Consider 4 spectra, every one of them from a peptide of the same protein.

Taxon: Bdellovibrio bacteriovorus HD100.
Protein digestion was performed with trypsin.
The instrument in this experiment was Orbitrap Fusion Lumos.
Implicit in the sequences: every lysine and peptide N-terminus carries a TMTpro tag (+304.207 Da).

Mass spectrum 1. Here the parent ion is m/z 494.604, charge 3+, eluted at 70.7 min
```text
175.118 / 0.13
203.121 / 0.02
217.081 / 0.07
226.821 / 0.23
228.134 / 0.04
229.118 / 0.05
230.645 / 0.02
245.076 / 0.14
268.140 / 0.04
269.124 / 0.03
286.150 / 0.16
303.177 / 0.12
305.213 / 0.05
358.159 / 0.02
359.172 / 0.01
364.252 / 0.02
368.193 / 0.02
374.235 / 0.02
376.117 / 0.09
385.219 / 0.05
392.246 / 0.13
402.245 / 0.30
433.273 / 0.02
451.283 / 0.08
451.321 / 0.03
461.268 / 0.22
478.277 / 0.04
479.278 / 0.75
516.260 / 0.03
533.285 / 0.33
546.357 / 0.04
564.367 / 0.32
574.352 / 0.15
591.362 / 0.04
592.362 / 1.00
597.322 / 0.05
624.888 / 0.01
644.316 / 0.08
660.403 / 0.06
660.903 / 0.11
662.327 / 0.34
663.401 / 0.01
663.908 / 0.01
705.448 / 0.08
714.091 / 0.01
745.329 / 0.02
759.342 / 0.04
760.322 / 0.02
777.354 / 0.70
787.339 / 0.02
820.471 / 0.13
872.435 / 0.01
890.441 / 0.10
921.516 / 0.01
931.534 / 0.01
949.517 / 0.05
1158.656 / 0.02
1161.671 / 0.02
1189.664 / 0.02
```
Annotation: y1 +R 175.118 | y2 +Q 303.177 | y3 +V 402.245 | y4 +M 533.285 | y5 +E 662.327 | y6 +D 777.354 | y7 +I 890.441 | b1 +S 392.246 | b2 +S 479.278 | b3 +L 592.362 | b4 +I 705.448 | b5 +D 820.471 | b6 +E 949.517 | y2-NH3 286.150 | y3-NH3 385.219 | y4-NH3 516.260 | y5-H2O 644.316 | y6-H2O 759.342 | y6-NH3 760.322 | y7-H2O 872.435 | b2-H2O 461.268 | b3-H2O 574.352 | a1 364.252 | a2 451.283 | a3 564.367 | a6 921.516 | int. DE-CO 217.081 | int. VQ 228.134 | int. ID 229.118 | int. DE 245.076 | int. IDE 358.159 | int. MVQ 359.172 | int. DEM 376.117 | cleaved tag 305.213
Ranked matches:
  SSLIDEMVQR 0.99

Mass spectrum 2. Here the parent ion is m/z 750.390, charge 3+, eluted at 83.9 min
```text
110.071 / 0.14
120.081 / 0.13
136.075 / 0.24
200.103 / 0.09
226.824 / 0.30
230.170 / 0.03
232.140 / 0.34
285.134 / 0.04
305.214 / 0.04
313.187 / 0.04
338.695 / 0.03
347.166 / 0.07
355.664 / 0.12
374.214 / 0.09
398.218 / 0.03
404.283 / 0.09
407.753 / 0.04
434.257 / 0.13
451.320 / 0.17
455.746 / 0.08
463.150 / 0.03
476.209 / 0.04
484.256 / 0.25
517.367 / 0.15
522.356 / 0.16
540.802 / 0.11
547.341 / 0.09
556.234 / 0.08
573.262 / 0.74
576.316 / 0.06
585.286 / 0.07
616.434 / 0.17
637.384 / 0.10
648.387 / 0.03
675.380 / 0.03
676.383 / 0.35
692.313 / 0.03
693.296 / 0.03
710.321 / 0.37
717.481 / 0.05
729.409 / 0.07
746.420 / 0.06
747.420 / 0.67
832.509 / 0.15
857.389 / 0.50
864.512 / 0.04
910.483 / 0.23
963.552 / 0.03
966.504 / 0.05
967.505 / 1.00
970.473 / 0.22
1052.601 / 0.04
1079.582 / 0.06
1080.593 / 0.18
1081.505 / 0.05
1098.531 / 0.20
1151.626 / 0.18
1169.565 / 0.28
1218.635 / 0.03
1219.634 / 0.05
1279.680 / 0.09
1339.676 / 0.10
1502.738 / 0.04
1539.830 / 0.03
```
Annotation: y2 +GR 232.140 | y3 +D 347.166 | y4 +E 476.209 | y5 +P 573.262 | y6 +H 710.321 | y6++ 355.664 | y7 +F 857.389 | y8 +I 970.473 | y9 +Q 1098.531 | y10 +A 1169.565 | y10++ 585.286 | y12 +GI 1339.676 | y13 +Y 1502.738 | b1 +E 434.257 | b2 +L 547.341 | b3 +E 676.383 | b4 +A 747.420 | b5 +Y 910.483 | b6 +G 967.505 | b7 +I 1080.593 | b8 +A 1151.626 | b9 +Q 1279.680 | b11 +IF 1539.830 | y5-NH3 556.234 | y6-H2O 692.313 | y6-NH3 693.296 | y9-NH3 1081.505 | b4-H2O 729.409 | a3 648.387 | int. AQ 200.103 | int. FH 285.134 | int. IAQ 313.187 | int. IFH 398.218 | imm H 110.071 | imm F 120.081 | imm Y 136.075 | cleaved tag 305.214
Ranked matches:
  ELEAYGIAQIFHPEDGR 0.99

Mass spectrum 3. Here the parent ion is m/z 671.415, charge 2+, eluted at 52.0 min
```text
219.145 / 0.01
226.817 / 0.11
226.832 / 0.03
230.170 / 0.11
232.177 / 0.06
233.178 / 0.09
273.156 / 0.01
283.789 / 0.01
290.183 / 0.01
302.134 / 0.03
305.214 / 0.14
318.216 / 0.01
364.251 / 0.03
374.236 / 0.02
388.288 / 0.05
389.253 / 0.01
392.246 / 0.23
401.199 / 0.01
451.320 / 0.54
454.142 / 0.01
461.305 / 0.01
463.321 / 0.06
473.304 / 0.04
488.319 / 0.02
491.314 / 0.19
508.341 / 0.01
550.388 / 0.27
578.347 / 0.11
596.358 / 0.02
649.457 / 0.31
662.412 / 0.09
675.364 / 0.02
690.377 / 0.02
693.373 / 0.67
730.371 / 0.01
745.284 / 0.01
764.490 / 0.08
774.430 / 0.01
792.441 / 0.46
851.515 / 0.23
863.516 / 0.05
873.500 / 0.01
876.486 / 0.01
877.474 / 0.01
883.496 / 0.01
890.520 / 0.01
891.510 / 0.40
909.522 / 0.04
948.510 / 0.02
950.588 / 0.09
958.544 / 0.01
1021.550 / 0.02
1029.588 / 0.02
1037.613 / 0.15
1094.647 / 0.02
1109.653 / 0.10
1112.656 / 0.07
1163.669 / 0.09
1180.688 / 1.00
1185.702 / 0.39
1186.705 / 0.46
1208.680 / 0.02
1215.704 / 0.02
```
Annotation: y1 +K 451.320 | y2 +V 550.388 | y3 +V 649.457 | y4 +D 764.490 | y5 +S 851.515 | y6 +V 950.588 | b1 +S 392.246 | b2 +V 491.314 | b3 +S 578.347 | b4 +D 693.373 | b5 +V 792.441 | b6 +V 891.510 | y4-NH3++ 374.236 | b2-H2O 473.304 | b4-H2O 675.364 | b5-H2O 774.430 | b6-H2O 873.500 | a1 364.251 | a2 463.321 | a6 863.516 | parent-H2O++ 662.412 | int. VSD 302.134 | cleaved tag 305.214
Ranked matches:
  SVSDVVK 0.99

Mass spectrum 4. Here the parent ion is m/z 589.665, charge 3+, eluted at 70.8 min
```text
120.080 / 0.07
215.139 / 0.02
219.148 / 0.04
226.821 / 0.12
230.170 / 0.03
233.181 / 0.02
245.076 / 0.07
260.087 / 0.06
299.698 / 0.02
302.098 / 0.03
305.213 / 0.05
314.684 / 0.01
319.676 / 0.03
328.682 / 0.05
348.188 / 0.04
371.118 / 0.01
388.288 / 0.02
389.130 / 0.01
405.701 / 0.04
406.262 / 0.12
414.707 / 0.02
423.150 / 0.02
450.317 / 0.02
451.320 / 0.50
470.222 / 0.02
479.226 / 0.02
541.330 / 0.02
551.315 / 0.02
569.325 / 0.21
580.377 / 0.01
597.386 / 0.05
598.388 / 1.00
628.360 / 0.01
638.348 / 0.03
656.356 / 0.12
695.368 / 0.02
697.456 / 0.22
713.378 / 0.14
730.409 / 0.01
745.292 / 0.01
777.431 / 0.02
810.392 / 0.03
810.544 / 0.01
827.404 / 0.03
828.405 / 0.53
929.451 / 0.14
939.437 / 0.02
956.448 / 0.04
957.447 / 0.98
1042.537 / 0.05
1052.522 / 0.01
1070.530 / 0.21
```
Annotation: y1 +K 451.320 | y2 +F 598.388 | y2++ 299.698 | y3 +V 697.456 | y4 +L 810.544 | b1 +T 406.262 | b2 +Y 569.325 | b3 +S 656.356 | b4 +G 713.378 | b5 +D 828.405 | b6 +E 957.447 | b7 +L 1070.530 | y2-H2O 580.377 | b2-H2O 551.315 | b3-H2O 638.348 | b4-H2O 695.368 | b5-H2O 810.392 | b6-H2O 939.437 | b7-H2O 1052.522 | a2 541.330 | a3 628.360 | a6 929.451 | a7 1042.537 | int. DE 245.076 | int. SGD 260.087 | int. GDE 302.098 | int. SGDE 389.130 | int. YSGD 423.150 | imm F 120.080 | cleaved tag 305.213
Ranked matches:
  TYSGDELVFK 0.99

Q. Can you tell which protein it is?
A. Fused isobutyryl-CoA mutase (icmF, Q6MLZ8).

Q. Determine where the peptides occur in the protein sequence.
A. SVSDVVK (47-53), ELEAYGIAQIFHPEDGR (108-124), SSLIDEMVQR (211-220), TYSGDELVFK (505-514).

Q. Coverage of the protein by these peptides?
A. Covered: 44 of 1079 residues = 4%.